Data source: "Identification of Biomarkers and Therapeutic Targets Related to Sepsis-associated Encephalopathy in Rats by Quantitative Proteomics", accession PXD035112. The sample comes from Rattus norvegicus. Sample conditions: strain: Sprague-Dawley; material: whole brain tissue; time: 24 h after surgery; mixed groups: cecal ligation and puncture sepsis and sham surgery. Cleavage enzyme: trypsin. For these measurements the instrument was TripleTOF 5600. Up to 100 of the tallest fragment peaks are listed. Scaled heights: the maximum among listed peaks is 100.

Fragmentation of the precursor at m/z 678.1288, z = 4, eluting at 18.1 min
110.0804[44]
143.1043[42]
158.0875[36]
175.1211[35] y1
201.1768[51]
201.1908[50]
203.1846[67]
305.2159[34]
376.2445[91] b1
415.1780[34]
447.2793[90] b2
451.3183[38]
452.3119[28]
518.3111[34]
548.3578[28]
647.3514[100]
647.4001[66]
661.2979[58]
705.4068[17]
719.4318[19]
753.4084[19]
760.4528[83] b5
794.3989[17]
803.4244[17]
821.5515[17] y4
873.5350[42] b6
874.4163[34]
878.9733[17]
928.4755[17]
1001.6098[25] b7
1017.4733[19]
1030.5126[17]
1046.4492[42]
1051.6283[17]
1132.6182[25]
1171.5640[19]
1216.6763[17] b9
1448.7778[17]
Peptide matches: {"[iTRAQ8plex]-AAAELLQSQGSQAGGSQTLK[iTRAQ8plex]R": 0.90}
PTMs: an iTRAQ 8-plex tag on the N-terminus and an iTRAQ 8-plex tag on K20 | Theoretical neutral mass: 2708.5031 Da | Mass error: -6.3 ppm | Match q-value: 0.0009 | Protein's organism: Rattus norvegicus | Neutral mass: 2708.486 Da | Order taken from the database: A3-L5, S8-Q9, G10-Q17, T18-K20